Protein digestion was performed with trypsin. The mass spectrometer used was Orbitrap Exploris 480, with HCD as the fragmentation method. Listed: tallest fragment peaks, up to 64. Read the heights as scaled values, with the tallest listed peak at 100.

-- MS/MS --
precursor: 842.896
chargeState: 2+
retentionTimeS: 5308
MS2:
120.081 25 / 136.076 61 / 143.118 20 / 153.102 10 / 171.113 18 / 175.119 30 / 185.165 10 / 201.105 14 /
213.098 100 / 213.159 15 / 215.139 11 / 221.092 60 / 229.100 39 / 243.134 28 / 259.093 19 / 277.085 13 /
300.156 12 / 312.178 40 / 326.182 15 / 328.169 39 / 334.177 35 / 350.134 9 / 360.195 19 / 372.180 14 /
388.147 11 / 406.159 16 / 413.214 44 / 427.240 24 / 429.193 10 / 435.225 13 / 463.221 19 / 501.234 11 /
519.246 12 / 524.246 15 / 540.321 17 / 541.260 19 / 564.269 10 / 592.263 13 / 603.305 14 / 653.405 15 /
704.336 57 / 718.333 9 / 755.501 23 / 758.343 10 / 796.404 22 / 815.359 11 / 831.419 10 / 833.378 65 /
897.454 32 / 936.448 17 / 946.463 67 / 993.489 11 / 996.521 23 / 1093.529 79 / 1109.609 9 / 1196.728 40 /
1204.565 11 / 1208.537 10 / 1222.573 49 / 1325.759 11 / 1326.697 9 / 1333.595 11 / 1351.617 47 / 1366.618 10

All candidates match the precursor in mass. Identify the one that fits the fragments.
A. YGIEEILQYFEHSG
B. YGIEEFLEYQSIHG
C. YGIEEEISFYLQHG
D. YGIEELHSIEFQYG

B, that is, YGIEEFLEYQSIHG.

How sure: very strong
Peak assignments: y2 213.098; y3 326.182; y4 413.214; y6 704.336; y7 833.378; y8 946.463; y9 1093.529; y10 1222.573; y11 1351.617; b2 221.092; b3 334.177; b4 463.221; b5 592.263; y5-NH3 524.246; y10-H2O 1204.565; y11-H2O 1333.595; a4 435.225; a5 564.269; int. GI-CO 143.118; int. GI 171.113; int. IE-CO 215.139; int. IE 243.134; int. EE 259.093; int. GIE 300.156; int. EEF-H2O 388.147; int. EEF 406.159; int. IEEF 519.246; imm. F 120.081; imm. Y 136.076